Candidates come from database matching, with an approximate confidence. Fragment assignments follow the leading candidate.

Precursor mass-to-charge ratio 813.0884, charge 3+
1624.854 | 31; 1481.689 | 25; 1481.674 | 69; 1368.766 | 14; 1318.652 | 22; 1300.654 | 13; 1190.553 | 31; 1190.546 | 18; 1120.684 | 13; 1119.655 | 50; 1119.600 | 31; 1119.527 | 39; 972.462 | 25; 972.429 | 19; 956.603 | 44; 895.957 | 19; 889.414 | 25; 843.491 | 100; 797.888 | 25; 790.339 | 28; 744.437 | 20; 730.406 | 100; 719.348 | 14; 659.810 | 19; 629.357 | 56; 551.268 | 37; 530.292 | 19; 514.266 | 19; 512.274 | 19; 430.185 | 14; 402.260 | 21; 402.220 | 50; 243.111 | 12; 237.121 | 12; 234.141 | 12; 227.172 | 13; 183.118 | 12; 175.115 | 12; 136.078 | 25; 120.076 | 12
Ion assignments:
136.078 → immonium Y
234.141 → y2
512.274 → y5-H2O
530.292 → y5
629.357 → y6
719.348 → b8
730.406 → y7
843.491 → y8
972.462 → b11-H2O
1119.527 → b12
1119.655 → y10
1190.553 → b13
1318.652 → b14
1481.689 → b15
Peptide call: TPAGSGTFAVTEAQYLLTVQPASK
Certainty: 90%
Modified residues: none
Elemental formula: C109H173N27O36
Calculated monoisotopic mass: 2436.2537 Da
Backbone bonds with an ion: 10 of 23
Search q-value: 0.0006
Neutral mass: 2436.243 Da

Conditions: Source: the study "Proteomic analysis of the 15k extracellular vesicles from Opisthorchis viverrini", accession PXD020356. Biological source: Opisthorchis viverrini. Experimental condition: material: extracellular vesicles pelleting at 15,000 g (microvesicles); extract: EV cargo (luminal) proteins. The peptides come from proteins digested with trypsin. Analysis was carried out on TripleTOF 6600.